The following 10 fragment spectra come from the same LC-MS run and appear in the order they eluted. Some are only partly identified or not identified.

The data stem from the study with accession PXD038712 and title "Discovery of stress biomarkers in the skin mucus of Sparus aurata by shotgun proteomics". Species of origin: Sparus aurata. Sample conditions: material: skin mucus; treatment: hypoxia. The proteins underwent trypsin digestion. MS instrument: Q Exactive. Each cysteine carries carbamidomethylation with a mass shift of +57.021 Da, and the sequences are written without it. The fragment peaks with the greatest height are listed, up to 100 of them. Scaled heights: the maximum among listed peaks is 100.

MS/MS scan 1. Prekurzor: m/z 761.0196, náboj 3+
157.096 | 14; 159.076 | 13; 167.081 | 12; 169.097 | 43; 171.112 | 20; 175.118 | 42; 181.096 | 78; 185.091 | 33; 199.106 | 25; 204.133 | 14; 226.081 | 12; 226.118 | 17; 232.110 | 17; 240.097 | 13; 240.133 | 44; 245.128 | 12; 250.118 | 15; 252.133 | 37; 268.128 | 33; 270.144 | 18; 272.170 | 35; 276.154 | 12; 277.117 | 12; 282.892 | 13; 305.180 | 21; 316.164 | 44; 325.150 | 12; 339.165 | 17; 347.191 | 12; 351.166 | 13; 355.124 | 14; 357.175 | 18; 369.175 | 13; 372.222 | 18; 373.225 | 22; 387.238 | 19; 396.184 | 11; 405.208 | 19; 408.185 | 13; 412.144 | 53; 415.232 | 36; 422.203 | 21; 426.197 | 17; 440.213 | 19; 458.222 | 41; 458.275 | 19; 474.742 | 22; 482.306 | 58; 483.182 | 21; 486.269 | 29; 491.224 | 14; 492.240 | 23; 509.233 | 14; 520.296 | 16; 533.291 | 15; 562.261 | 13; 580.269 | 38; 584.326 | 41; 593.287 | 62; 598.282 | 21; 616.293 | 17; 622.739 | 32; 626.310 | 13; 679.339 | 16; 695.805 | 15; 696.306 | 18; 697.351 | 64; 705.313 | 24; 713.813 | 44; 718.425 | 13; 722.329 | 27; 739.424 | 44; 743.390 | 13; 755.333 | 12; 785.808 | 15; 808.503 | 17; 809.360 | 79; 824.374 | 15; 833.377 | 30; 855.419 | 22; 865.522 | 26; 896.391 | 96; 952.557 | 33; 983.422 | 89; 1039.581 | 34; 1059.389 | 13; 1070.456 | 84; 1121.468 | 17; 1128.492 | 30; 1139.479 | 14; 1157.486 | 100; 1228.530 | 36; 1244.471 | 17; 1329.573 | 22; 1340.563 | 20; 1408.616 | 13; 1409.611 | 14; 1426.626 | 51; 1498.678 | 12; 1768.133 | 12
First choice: unknown
Measured neutral mass: 2280.037 Da

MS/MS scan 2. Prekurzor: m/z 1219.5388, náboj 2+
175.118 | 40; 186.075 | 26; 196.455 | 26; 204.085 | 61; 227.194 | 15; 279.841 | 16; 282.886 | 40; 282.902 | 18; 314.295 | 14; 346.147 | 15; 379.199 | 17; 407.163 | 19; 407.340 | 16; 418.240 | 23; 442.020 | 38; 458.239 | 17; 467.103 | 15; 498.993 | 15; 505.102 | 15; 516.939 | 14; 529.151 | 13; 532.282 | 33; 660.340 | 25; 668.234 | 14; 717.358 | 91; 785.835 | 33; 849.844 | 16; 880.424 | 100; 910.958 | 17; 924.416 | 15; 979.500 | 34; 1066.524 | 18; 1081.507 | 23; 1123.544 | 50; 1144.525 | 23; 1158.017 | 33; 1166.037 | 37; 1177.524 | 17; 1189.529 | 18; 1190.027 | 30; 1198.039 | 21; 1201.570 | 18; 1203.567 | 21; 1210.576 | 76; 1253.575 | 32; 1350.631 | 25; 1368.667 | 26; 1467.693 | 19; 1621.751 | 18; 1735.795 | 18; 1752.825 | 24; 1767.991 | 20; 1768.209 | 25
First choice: no peptide assigned
Measured neutral mass: 2437.063 Da

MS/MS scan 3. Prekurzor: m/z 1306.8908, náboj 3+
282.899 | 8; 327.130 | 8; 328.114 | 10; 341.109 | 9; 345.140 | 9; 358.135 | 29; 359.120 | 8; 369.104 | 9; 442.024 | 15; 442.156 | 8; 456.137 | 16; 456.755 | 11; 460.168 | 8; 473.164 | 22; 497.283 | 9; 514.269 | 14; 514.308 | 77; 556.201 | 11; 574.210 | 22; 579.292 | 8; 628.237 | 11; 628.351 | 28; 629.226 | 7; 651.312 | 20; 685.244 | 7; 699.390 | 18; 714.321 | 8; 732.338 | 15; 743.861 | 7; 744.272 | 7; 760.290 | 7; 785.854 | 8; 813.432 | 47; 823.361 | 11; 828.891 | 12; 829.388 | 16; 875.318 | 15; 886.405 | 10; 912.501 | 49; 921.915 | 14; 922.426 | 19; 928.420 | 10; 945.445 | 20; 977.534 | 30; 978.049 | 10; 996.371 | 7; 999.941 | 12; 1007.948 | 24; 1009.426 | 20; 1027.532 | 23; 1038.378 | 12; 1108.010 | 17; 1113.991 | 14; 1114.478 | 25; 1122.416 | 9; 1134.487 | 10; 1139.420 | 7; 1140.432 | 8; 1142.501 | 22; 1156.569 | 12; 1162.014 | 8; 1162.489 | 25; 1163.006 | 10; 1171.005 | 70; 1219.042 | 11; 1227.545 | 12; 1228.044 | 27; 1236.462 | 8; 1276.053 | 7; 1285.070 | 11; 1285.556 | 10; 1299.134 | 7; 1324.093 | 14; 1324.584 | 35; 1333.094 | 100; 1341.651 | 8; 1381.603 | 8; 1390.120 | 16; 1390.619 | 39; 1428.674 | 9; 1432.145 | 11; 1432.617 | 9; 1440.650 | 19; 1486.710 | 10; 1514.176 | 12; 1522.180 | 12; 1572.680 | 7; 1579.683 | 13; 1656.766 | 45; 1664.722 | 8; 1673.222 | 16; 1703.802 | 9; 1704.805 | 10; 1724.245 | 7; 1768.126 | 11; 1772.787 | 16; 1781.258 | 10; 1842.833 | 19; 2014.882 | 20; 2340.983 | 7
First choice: no peptide assigned
Measured neutral mass: 3917.651 Da

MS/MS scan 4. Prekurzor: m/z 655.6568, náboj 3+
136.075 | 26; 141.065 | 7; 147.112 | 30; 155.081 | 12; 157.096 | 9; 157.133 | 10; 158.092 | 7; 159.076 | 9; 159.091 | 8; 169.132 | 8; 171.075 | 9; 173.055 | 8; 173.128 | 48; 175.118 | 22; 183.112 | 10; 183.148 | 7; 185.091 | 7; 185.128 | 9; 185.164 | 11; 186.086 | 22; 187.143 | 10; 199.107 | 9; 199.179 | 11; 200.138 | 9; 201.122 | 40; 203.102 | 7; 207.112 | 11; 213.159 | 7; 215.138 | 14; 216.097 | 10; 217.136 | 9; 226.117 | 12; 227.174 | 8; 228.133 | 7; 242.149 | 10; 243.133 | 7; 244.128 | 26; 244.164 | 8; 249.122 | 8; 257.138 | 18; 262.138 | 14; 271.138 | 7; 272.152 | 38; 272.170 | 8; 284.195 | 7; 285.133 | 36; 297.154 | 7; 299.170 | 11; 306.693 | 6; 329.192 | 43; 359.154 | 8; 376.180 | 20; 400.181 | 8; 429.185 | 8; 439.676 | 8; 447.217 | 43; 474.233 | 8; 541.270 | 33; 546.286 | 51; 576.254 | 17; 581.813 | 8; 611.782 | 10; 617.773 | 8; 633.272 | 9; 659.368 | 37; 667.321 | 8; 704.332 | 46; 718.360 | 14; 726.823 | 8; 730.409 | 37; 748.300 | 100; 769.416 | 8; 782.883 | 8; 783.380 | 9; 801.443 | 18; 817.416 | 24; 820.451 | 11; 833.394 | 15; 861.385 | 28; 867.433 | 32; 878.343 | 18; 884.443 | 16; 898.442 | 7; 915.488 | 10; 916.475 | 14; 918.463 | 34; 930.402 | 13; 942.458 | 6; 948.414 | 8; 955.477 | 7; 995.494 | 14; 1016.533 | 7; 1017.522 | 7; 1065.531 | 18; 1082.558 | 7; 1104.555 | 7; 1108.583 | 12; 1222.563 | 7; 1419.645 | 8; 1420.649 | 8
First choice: HFSGFGDISTNAAIVANDK at M+1
Est. probability: 0.90
Elemental formula: C86H130N24O29 | Measured neutral mass: 1963.949 Da (M+1 peak) | Order not fixed by the main ion series: H1-F2, S3-G4
Explained peaks:
ion	m/z
b7	748.30
y5	546.29
y4	447.22
y7	730.41
y6	659.37
b2	285.13
y1	147.11
b8	861.39
y2-H2O	244.13
y3	376.18
y8	801.44
a2	257.14
b5	576.25
a8	833.39
y2	262.14
b9-H2O	930.40
y9	915.49
b6	633.27
b12++	617.77
y3-NH3	359.15
b4	429.19
internal-VAND	400.18
b9	948.41
y10	1016.53
internal-AIV	284.20

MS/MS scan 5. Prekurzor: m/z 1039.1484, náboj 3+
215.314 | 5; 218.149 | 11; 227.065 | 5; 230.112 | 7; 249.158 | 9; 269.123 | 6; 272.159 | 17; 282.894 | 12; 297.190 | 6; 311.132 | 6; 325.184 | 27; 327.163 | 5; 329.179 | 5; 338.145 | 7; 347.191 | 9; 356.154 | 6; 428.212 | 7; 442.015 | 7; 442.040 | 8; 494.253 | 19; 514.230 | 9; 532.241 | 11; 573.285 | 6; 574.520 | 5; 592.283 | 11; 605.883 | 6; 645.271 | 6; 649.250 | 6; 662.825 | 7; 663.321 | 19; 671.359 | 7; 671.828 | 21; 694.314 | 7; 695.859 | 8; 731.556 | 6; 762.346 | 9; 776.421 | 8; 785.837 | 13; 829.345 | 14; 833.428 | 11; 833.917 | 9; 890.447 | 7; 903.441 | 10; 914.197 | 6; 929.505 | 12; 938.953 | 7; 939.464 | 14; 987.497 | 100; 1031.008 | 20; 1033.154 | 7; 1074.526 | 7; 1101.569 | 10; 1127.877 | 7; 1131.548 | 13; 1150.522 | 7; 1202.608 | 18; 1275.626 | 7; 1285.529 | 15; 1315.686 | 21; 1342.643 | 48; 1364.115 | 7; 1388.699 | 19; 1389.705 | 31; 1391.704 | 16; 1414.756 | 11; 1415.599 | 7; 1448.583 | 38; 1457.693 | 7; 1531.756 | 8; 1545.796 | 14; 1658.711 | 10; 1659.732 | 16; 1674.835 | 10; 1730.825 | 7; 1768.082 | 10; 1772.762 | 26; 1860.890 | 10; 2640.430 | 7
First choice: unidentified
Measured neutral mass: 3114.423 Da

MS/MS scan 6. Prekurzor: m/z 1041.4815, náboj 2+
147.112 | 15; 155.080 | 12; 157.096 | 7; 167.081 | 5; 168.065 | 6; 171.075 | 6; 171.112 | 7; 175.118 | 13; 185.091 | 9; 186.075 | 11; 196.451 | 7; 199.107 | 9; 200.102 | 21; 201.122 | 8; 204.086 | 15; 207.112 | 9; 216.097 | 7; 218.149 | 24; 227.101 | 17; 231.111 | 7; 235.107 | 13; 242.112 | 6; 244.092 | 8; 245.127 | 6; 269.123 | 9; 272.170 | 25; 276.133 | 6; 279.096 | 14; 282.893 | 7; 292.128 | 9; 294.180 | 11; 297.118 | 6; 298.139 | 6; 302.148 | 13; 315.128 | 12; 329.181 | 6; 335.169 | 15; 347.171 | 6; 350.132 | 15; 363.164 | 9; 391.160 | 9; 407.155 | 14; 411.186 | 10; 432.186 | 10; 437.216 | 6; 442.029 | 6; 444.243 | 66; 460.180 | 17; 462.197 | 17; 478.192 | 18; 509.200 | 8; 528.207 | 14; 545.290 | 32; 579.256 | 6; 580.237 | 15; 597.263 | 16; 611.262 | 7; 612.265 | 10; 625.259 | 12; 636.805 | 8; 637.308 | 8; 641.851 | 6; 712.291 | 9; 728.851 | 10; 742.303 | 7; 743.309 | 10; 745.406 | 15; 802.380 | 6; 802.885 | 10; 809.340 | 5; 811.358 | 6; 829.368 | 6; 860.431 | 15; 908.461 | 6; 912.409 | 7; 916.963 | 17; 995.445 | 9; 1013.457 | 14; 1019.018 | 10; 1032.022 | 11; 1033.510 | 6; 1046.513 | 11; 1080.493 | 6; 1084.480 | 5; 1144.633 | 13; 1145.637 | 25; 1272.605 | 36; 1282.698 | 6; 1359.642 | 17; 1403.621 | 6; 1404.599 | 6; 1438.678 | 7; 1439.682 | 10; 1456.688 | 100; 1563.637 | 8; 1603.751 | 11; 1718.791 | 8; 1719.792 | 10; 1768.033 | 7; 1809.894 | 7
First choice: no reliable match
Measured neutral mass: 2080.948 Da

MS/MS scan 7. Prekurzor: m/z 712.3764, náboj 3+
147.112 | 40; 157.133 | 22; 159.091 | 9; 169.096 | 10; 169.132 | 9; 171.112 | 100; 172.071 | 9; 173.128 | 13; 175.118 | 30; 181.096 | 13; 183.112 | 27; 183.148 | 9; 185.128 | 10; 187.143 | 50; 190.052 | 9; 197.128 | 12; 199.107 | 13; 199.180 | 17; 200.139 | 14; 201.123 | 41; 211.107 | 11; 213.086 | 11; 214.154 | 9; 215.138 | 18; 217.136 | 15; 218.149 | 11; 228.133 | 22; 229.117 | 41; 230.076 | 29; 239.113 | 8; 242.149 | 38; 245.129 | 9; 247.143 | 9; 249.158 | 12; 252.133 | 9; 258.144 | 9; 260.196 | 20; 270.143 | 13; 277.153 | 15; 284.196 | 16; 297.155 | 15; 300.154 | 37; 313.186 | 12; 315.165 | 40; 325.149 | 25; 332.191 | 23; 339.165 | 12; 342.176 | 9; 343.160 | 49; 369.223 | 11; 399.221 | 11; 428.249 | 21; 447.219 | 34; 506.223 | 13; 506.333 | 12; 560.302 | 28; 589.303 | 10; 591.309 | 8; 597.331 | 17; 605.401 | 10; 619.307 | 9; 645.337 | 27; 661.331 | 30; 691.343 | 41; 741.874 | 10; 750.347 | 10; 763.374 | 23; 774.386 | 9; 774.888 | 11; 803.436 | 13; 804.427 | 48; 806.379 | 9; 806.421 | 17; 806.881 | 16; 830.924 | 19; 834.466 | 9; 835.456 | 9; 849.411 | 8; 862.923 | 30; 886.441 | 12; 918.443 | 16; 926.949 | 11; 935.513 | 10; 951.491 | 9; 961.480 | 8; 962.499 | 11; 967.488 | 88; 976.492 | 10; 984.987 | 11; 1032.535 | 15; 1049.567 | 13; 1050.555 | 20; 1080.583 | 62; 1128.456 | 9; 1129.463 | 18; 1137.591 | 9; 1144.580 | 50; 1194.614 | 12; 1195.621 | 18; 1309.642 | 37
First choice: none found
Measured neutral mass: 2134.107 Da

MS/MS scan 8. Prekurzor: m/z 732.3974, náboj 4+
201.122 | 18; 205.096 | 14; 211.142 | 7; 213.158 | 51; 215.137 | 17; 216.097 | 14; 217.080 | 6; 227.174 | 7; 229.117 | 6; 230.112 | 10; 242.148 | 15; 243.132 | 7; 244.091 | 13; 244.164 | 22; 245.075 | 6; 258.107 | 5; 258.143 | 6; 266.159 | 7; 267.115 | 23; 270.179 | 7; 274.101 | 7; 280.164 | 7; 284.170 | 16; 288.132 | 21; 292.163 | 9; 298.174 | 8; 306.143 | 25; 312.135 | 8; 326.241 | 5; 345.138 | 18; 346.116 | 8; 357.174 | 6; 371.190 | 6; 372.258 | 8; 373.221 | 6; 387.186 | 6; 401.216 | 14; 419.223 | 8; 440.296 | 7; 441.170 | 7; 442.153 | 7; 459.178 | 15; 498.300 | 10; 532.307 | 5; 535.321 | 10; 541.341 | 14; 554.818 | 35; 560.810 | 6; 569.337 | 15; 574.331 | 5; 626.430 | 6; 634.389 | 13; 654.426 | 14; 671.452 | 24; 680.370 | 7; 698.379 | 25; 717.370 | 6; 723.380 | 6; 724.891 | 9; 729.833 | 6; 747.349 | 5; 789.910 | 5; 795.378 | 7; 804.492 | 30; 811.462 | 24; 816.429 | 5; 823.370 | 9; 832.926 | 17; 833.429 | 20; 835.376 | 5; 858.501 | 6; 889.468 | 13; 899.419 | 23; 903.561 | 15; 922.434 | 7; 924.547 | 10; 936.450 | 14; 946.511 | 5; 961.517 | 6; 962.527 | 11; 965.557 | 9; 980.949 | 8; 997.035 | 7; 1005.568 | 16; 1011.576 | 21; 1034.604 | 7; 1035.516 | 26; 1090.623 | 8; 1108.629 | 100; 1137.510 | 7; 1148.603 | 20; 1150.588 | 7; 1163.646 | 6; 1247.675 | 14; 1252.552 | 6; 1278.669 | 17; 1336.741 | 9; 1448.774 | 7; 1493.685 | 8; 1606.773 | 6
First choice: none found
Measured neutral mass: 2925.560 Da

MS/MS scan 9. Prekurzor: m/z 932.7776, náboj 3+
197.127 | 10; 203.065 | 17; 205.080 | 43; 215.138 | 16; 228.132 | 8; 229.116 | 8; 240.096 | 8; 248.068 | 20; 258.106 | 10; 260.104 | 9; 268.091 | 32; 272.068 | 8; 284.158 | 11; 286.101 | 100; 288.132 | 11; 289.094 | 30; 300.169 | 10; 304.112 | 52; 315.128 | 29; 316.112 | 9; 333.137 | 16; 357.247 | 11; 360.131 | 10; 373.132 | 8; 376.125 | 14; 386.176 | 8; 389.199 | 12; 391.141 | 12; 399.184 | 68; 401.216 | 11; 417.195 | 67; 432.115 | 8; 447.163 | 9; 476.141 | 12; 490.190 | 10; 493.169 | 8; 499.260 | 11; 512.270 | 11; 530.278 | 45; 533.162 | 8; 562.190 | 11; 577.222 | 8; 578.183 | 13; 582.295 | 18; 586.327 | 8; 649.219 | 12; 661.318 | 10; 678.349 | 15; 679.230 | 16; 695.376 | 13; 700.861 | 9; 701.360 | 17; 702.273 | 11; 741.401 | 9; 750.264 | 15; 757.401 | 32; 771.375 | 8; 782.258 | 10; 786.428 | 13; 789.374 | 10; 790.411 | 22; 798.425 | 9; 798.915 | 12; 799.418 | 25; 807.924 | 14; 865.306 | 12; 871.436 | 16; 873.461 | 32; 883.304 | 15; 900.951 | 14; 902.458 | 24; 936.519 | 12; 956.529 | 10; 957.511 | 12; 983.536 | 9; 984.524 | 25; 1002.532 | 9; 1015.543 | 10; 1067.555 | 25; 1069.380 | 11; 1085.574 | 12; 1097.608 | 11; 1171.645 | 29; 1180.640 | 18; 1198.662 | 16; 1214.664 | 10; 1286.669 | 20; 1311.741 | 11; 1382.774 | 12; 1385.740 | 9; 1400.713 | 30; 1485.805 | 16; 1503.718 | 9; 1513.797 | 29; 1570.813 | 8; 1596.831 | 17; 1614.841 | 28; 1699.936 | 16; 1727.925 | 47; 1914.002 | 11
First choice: not identified
Measured neutral mass: 2795.311 Da

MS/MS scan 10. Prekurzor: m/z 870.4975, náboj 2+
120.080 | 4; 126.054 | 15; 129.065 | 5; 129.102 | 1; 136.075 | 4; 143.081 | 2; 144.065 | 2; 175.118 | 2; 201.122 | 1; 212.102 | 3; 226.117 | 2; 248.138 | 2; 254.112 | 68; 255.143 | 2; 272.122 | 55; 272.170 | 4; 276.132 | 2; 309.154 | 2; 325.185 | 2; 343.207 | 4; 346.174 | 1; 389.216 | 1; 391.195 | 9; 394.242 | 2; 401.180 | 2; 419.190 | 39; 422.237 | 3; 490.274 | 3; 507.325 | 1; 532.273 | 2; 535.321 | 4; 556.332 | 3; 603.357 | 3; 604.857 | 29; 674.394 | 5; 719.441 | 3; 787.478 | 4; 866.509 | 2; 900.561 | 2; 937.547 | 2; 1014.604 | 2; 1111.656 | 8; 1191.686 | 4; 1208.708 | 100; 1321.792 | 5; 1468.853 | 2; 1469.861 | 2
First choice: none found
Measured neutral mass: 1738.980 Da